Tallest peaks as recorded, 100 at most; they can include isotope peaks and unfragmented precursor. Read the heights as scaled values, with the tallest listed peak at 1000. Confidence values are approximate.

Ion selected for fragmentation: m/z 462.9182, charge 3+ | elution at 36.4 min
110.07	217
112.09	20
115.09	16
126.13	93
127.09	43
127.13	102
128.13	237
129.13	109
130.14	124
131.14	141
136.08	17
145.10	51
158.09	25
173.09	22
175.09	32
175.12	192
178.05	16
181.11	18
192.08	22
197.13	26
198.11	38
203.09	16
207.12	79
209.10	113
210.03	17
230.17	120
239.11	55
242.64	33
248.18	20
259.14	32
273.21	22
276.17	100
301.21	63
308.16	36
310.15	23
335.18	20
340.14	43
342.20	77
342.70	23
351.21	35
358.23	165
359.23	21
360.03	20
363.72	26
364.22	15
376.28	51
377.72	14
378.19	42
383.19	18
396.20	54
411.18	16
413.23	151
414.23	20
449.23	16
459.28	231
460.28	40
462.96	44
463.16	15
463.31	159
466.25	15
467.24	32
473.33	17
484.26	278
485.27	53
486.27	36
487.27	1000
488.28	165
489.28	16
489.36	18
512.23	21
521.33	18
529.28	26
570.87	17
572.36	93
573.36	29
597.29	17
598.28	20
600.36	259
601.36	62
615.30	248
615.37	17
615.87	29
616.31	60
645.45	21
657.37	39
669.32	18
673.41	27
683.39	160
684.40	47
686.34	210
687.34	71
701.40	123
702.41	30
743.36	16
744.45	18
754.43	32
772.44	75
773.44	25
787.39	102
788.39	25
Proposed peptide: (+229.16)-AGEITAMAHTR - 0.99
Theoretical neutral mass: 1385.7288 Da
Explained intensity: 86%
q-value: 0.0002
Precursor neutral mass: 1385.733 Da
Peak labels: 110.07 is immonium H, 112.09 is immonium R-NH3, 126.13 is reporter ion, 127.13 is reporter ion, 128.13 is reporter ion, 129.13 is reporter ion, 130.14 is reporter ion, 131.14 is reporter ion, 145.10 is internal TA-CO, 158.09 is y1-NH3, 173.09 is internal TA, 175.09 is internal AM-CO, 175.12 is y1, 181.11 is internal AH-CO, 198.11 is y3-H2O(2+), 203.09 is internal AM, 207.12 is y3(2+), 209.10 is internal AH, 230.17 is cleaved tag, 239.11 is internal HT, 242.64 is y4(2+), 259.14 is y2-NH3, 273.21 is a1, 276.17 is y2, 301.21 is b1, 308.16 is y5(2+), 310.15 is internal AHT, 340.14 is internal MAH, 358.23 is b2, 359.23 is b2 isotope, 396.20 is y3-NH3, 411.18 is internal AMAH, 413.23 is y3, 414.23 is y3 isotope, 459.28 is a3, 460.28 is a3 isotope, 466.25 is y4-H2O, 467.24 is y4-NH3, 484.26 is y4, 485.27 is y4 isotope, 487.27 is b3, 488.28 is b3 isotope, 489.28 is b3 2nd isotope, 572.36 is a4, 573.36 is a4 isotope, 597.29 is y5-H2O, 598.28 is y5-NH3, 600.36 is b4, 601.36 is b4 isotope, 615.30 is y5, 616.31 is y5 isotope, 669.32 is y6-NH3, 673.41 is a5, 683.39 is b5-H2O, 684.40 is b5-H2O isotope, 686.34 is y6, 687.34 is y6 isotope, 701.40 is b5, 702.41 is b5 isotope, 744.45 is a6, 754.43 is b6-H2O, 772.44 is b6, 773.44 is b6 isotope, 787.39 is y7, 788.39 is y7 isotope

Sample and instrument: Digestion was done with trypsin.